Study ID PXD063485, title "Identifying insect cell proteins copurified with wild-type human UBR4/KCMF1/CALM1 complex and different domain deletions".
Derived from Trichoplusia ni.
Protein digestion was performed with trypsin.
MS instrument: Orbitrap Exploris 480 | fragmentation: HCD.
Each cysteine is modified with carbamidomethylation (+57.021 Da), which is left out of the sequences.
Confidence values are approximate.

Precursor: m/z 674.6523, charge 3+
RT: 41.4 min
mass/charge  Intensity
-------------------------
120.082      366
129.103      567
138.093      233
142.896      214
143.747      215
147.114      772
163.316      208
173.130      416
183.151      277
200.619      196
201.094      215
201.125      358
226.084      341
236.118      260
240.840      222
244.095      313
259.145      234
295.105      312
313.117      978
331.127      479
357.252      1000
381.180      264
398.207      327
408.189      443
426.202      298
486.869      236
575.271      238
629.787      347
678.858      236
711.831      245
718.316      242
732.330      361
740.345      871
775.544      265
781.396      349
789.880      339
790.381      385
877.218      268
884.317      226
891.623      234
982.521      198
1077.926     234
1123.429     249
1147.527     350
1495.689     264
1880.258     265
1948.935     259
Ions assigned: 357.252 y3, 313.117 b3-18, 740.345 y12(2+), 147.114 y1, 129.103 y1-18, 331.127 b3, 173.130 internal SL-28, 790.381 y13(2+) iso1, 120.082 imm. F, 201.125 internal SL, 1147.527 y9, 781.396 y6, 629.787 y10-17(2+), 226.084 b2-18, 789.880 y13(2+), 244.095 b2, 426.202 b4-18, 711.831 y11(2+)
First choice: ENSLVGFQNDHCYTPLK (very high, 99%)
Precursor error: +1.9 ppm
Intensity explained: 54%
Neutral mass: 2020.935 Da
Residues whose order the peaks leave open: E1-N2, F7-Q8, N9-H11, C12-T14, P15-L16